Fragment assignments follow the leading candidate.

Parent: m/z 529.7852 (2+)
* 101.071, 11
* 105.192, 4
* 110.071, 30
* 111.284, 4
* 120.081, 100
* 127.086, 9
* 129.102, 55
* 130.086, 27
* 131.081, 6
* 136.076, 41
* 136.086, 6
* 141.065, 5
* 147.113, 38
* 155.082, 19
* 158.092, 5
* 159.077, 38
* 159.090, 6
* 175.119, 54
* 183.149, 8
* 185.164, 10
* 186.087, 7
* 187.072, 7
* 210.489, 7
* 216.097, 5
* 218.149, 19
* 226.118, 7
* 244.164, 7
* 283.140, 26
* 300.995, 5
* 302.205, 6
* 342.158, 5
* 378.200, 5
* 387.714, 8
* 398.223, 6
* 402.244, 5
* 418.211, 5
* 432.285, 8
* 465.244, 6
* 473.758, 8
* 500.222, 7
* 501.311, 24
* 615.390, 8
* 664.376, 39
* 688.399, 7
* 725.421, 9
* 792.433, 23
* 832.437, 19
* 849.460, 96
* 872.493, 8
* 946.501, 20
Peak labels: {"147.113": "y1", "218.149": "y2", "432.285": "y4", "725.421": "y7", "872.493": "y8", "187.072": "b2", "129.102": "y1-18", "130.086": "y1-17", "159.077": "a2", "342.158": "FGH internal", "110.071": "Imm-H", "120.081": "Imm-F"}
Interpretation: DAFGHVTLAK (confidence 0.99)
Elemental formula: C48H75N13O14 | Mass error: +0.2 ppm | Bond coverage: 5 of 9 | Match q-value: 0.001 | Organism: Phaeodactylum tricornutum | Order not shown by the fragments: D1-A2, G4-V6, T7-L8
Probably co-isolated: LPGQYVQVR, 2+, precursor 530.30. Ions: y1 175.119, y3 402.244, y4 501.311, y5 664.376, y6 792.433, y7 849.460

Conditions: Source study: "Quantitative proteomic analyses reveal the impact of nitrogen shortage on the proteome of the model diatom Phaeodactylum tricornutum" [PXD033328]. The analysed material came from Phaeodactylum tricornutum. 20 µg protein stacked in NuPAGE gel, in-gel trypsin digestion, tip-based strong cation exchange into 4 fractions, C18 desalting; nanoLC (Reprosil C18, 140 min gradient) on Q Exactive HF, data-dependent MS/MS. Experimental condition: strain: Pt1 CCMP2561; material: cells; time: 7 days. Digested with trypsin. MS/MS on Q Exactive HF, fragmentation by HCD.